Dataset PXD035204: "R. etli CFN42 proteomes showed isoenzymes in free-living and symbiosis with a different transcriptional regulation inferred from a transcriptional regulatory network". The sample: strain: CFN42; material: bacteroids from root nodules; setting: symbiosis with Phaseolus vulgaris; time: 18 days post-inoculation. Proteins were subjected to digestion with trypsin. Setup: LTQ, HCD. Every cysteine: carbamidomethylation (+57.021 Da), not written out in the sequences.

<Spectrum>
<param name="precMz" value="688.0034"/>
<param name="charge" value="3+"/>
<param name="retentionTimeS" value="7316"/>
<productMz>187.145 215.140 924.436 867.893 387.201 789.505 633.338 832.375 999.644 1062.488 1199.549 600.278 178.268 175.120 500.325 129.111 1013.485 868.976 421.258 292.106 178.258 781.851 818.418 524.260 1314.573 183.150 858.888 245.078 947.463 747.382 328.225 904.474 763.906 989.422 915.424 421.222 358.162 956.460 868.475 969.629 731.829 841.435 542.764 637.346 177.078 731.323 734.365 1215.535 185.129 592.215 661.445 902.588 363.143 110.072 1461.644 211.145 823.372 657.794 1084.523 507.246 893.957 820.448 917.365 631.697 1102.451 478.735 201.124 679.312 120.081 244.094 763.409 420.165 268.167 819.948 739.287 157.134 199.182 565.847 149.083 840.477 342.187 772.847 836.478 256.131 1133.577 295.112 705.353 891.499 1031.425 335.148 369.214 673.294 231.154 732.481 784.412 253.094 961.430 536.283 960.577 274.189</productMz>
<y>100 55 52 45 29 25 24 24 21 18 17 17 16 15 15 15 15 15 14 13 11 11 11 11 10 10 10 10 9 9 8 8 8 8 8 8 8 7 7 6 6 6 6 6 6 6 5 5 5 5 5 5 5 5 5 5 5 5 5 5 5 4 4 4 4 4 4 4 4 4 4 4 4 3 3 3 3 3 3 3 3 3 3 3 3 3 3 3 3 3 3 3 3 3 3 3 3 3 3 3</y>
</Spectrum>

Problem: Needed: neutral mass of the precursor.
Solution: That works out to 2060.988 Da: (m/z − 1.00728) × 3.

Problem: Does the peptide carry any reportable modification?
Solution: No, nothing to report.

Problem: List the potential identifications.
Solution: TLIATTFDHDEANPDFVR (prob. 99%)

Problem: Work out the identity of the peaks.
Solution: 110.072 (immonium H), 120.081 (immonium F), 157.134 (IA-28 internal), 175.120 (y1), 185.129 (IA internal), 187.145 (a2), 215.140 (b2), 245.078 (DE internal), 253.094 (DH internal), 274.189 (y2), 328.225 (b3), 421.258 (y3), 536.283 (y4), 600.278 (y10^2), 633.338 (y5), 657.794 (y11^2), 731.323 (y12^2), 731.829 (y12^2 iso1), 747.382 (y6), 772.847 (y13-18^2), 781.851 (y13^2), 818.418 (y7), 823.372 (y14-18^2), 832.375 (y14^2), 858.888 (y15-18^2), 867.893 (y15^2), 915.424 (y16-18^2), 924.436 (y16^2), 947.463 (y8), 1062.488 (y9), 1199.549 (y10), 1314.573 (y11), 1461.644 (y12)

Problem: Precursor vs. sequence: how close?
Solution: From the calculated m/z, 688.0007, an error of +3.9 ppm follows.

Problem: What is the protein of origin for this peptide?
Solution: Probable transcriptional regulator protein, TetR family (RHE_PC00210, Q2K1Q5), residues 94 to 111.

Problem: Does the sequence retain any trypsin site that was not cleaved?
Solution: There are none.